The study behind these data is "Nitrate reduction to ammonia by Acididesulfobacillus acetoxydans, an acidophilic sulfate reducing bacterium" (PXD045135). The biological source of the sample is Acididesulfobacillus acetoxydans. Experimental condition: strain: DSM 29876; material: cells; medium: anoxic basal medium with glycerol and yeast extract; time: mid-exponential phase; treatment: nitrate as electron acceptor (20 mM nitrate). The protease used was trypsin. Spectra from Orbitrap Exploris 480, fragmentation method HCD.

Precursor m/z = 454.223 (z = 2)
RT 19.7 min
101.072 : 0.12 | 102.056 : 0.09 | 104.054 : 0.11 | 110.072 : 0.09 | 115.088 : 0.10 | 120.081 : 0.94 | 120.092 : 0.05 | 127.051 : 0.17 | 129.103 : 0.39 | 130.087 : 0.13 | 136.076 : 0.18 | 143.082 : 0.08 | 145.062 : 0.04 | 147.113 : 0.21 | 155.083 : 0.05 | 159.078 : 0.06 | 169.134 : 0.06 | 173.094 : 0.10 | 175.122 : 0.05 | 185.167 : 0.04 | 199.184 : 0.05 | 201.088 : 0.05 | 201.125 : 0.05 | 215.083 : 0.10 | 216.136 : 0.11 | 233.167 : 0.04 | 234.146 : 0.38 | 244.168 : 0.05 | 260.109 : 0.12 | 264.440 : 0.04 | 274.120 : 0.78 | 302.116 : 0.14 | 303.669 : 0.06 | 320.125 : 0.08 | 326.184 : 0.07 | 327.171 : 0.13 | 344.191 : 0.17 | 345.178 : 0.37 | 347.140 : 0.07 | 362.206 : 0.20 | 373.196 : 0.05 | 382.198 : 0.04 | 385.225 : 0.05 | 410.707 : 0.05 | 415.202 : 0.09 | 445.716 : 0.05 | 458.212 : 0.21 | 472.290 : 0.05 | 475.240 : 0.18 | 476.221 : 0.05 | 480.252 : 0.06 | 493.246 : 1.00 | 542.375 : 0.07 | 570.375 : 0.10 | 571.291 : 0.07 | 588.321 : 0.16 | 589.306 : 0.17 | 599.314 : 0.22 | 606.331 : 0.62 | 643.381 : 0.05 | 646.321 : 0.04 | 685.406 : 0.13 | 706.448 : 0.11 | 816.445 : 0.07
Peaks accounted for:
101.072 Q immonium
104.054 M immonium
120.081 F immonium
127.051 a2
129.103 y1-H2O
130.087 y1-NH3
147.113 y1
216.136 y2-H2O
234.146 y2
260.109 int MQ
274.120 a3
302.116 b3
303.669 y5++
344.191 y3-H2O
345.178 y3-NH3
347.140 int MQS
362.206 y3
415.202 b4
475.240 y4-H2O
476.221 y4-NH3
493.246 y4
588.321 y5-H2O
589.306 y5-NH3
606.331 y5
Suggested sequence: D[Dehydrated]GFLMQSK (0.85)
Mods: dehydration on D1 | Formula: C40H62N10O12S | Bond coverage: 5 of 7 | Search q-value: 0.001 | Protein match: Formate--tetrahydrofolate ligase (fhs, A0A8S0VVP6) | Observed mass: 906.431 Da | Residues the ladder does not order: D1-F3